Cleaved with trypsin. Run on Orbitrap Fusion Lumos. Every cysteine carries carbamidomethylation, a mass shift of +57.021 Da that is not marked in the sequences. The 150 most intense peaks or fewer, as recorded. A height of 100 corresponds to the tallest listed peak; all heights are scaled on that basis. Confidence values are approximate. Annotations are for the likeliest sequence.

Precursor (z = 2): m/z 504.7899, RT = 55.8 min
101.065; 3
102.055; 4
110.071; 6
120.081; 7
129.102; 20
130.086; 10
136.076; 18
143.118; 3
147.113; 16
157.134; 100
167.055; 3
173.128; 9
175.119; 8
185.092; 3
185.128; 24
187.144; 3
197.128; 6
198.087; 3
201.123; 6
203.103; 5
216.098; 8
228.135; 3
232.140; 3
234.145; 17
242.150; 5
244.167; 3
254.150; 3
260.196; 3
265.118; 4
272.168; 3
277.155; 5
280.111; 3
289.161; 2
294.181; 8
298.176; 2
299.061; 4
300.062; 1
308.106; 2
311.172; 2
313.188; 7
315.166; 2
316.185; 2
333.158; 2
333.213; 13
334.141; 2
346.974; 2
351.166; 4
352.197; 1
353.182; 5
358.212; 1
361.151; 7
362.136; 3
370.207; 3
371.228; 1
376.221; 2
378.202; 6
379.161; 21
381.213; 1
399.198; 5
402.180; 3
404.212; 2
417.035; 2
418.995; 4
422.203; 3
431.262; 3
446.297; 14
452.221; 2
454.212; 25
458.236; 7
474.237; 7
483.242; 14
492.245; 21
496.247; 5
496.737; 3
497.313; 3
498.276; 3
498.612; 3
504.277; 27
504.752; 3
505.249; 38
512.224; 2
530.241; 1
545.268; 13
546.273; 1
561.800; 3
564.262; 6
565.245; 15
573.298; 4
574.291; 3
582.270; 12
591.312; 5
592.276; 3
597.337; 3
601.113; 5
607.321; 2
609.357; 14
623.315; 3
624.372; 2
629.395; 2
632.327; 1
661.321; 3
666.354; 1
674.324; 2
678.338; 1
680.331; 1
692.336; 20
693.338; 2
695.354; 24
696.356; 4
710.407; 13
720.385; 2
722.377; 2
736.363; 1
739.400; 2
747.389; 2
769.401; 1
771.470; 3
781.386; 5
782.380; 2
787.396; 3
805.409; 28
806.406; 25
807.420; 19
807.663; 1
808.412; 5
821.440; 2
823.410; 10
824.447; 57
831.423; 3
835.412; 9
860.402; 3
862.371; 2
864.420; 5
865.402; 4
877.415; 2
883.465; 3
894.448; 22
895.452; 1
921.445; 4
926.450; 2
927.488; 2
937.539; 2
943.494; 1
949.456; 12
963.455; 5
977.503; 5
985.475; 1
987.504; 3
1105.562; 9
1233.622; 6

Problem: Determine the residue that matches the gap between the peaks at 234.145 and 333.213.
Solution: They sit 99.068 apart, and that matches valine (V) (residue mass 99.068).

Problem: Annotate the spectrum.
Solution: [(147.113, "y1 +K"), (234.145, "y2 +S"), (333.213, "y3 +V"), (446.297, "y4 +L"), (609.357, "y5 +Y"), (710.407, "y6 +T"), (824.447, "y7 +N"), (937.539, "y8 +I"), (185.128, "b2 +AI"), (129.102, "y1-H2O"), (130.086, "y1-NH3"), (316.185, "y3-NH3"), (807.420, "y7-NH3"), (404.212, "y7-NH3(2+)"), (545.268, "b5-H2O"), (157.134, "a2"), (361.151, "int(NTY-H2O)"), (376.221, "int(YLV)"), (378.202, "int(TYL)"), (379.161, "int(NTY)"), (492.245, "int(INTY)"), (136.076, "imm. Y"), (546.273, "b5-H2O+i")]

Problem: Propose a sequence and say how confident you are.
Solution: AINTYLVSK
Estimated confidence: 0.99

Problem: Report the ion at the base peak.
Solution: The ion a2 gives the peak at m/z 157.134; it corresponds to the first 2 residues (AI), charge 1+, minus CO.

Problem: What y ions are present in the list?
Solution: y1, y2, y3, y4, y5, y6, y7 and y8.

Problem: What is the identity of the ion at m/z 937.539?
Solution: Ion y8 is the peak at m/z 937.539: the last 8 residues (INTYLVSK), charge 1+.